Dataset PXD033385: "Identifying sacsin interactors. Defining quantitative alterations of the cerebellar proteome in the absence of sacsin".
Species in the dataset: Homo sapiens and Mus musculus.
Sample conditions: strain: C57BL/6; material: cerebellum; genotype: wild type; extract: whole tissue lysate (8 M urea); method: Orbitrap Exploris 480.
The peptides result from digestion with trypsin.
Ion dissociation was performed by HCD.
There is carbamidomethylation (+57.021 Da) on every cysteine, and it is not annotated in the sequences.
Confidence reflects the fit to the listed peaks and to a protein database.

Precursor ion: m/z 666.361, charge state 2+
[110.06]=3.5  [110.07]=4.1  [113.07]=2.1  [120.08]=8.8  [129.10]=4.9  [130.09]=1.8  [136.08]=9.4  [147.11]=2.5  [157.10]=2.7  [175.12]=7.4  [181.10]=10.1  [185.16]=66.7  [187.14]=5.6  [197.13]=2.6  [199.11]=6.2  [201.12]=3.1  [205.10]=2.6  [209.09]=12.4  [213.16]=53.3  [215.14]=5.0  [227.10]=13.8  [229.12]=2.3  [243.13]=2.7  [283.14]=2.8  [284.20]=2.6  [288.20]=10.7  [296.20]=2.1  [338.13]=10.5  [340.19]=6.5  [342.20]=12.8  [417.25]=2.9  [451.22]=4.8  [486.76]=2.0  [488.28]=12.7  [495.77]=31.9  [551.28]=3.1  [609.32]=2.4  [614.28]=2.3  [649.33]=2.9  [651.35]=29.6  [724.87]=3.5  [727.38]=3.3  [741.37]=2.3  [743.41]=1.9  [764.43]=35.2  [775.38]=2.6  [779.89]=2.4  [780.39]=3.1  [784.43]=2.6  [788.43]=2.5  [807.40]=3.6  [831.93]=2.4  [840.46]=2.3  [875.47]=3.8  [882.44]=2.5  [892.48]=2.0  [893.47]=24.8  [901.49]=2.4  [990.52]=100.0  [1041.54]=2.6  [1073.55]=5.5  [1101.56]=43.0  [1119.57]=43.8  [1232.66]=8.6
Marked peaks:
* 175.12 = y1
* 288.20 = y2
* 417.25 = y3
* 488.28 = y4
* 651.35 = y5
* 764.43 = y6
* 893.47 = y7
* 990.52 = y8
* 495.77 = y8++
* 1119.57 = y9
* 1232.66 = y10
* 213.16 = b2
* 342.20 = b3
* 875.47 = y7-H2O
* 486.76 = y8-H2O++
* 1101.56 = y9-H2O
* 551.28 = y9-H2O++
* 185.16 = a2
* 199.11 = int T[Formyl]P-CO
* 209.09 = int T[Formyl]P-H2O
* 215.14 = int LT[Formyl]-CO
* 227.10 = int T[Formyl]P
* 243.13 = int LT[Formyl]
* 340.19 = int LT[Formyl]P
* 136.08 = imm Y
Possible sequences:
* VLT[Formyl]PELYAELR, high, 90%
PTMs: formylation on T3 | Formula: C61H98N14O19 | Measured neutral mass: 1330.707 Da